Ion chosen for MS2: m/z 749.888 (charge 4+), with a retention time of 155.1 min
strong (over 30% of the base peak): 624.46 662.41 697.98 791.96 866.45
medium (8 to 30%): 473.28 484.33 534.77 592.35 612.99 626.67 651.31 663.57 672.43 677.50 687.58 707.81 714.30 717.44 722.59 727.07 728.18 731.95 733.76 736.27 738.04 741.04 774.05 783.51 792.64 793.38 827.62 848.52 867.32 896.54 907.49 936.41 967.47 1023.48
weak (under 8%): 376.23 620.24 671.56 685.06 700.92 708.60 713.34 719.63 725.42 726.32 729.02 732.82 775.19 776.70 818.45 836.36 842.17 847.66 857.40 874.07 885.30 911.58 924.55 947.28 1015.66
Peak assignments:
m/z 624.46: y9++
m/z 866.45: b13-H2O++
m/z 697.98: y10++
m/z 791.96: y12++
m/z 827.62: y13++
m/z 907.49: y14++
m/z 473.28: y2
m/z 967.47: b6
m/z 592.35: a3 or b8++
m/z 896.54: b5
m/z 677.50: y16+++
m/z 376.23: y1
m/z 620.24: b3
m/z 1015.66: y16++
First choice: (+229.16)-VYQYLATDC(+57.02)ASTFPQVHQGQPK(+229.16) [confident, 99%]
Chemical formula: C129[13C]8H208N32[15N]2O39S; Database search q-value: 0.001; Protein's organism: Mus musculus; Residues the ladder does not order: V1-Q3, Y4-L5, T7-D8, S11-T12, P14-Q20

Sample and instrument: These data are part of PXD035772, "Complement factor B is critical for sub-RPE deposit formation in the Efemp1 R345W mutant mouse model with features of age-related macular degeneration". Sample species: Mus musculus. The digesting enzyme was trypsin. Which instrument and fragmentation? Orbitrap Fusion Lumos and CID. Expect fragment mass errors of up to 0.5 m/z.